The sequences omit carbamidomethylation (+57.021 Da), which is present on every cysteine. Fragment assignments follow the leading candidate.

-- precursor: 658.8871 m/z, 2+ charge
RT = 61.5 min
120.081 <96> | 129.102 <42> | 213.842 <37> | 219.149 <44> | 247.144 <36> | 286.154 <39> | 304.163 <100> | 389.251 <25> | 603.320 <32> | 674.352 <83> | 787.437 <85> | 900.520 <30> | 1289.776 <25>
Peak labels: 603.320 = y6; 674.352 = y7; 787.437 = y8; 900.520 = y9; 247.144 = b2; 304.163 = b3; 286.154 = b3-H2O; 219.149 = a2; 120.081 = Imm-F
Best candidate: VFGIILAGGEGKR
Reliability: near certain
Modified residues: none
Formula: C60H101N17O16
Monoisotopic mass: 1315.7612 Da
Error: -1.2 ppm

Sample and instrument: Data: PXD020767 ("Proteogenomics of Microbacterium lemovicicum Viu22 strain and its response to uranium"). Species of origin: Microbacterium sp. LEw-1055. Sample details: strain: Viu22. The digest was prepared with trypsin. The peptides were measured on Q Exactive HF.